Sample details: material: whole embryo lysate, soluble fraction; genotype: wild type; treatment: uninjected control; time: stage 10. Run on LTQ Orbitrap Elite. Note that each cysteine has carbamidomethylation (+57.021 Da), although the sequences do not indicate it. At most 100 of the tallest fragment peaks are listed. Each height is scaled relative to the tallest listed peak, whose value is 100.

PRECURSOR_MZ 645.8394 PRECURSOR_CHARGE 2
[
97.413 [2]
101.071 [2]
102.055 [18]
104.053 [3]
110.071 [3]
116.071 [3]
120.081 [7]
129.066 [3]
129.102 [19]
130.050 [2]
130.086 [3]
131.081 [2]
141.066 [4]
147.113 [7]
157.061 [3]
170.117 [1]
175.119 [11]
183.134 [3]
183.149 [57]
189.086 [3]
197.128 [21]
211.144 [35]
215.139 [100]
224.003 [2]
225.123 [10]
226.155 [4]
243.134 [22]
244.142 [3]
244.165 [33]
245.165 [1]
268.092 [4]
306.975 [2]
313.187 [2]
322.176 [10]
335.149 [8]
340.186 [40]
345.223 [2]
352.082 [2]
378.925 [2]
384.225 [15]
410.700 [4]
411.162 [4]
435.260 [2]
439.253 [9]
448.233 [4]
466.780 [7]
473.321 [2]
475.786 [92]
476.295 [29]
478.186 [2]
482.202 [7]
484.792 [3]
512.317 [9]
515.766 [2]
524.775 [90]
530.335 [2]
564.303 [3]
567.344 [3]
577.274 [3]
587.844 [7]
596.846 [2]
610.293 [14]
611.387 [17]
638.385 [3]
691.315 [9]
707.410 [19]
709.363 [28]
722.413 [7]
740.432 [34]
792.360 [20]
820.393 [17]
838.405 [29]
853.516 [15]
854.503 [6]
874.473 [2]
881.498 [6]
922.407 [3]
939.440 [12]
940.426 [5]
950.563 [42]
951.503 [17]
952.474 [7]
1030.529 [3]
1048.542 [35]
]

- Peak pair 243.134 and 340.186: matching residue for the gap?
  They sit 97.052 apart, and that matches proline (P) (residue mass 97.053).

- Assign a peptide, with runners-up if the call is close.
  ELPLEVKAS[+79.9663]PK (0.99)

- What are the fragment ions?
  a2 215.139
y9-H3PO4(2+) 475.786
y9(2+) 524.775
int LP-CO 183.149
y9-H3PO4 950.563
b3 340.186
int LP 211.144
y9 1048.542
y7-H3PO4 740.432
y2 244.165
y9-H3PO4(2+) iso1 476.295
y7 838.405
y6 709.363
b2 243.134
y1-H2O 129.102
a1 102.055
y6-H3PO4 611.387
y7-H2O 820.393
y8-H3PO4 853.516
y4-H3PO4 384.225
y5 610.293
b3-H2O 322.176
b2-H2O 225.123
int PLEV 439.253
y5-H3PO4 512.317
y4 482.202
y1 147.113
y3 411.162
y2-H2O 226.155
y7-H2O(2+) 410.700
b2 iso1 244.142
y9-H2O 1030.529
int PLEVKA 638.385
b5-H2O 564.303
int PLEVK 567.344
y1-NH3 130.086
y3-H3PO4 313.187
b4-H2O 435.260
parent-H3PO4(2+) 596.846
y2 iso1 245.165

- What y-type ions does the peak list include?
  y1, y2, y3, y4, y5, y6, y7 and y9.

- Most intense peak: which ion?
  The signal at m/z 215.139 is annotated a2: the first 2 residues (EL), charge 1+, minus CO.

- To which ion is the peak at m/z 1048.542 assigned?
  m/z 1048.542, ion y9, the last 9 residues (PLEVKASPK), charge 1+.

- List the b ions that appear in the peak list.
  b2 and b3.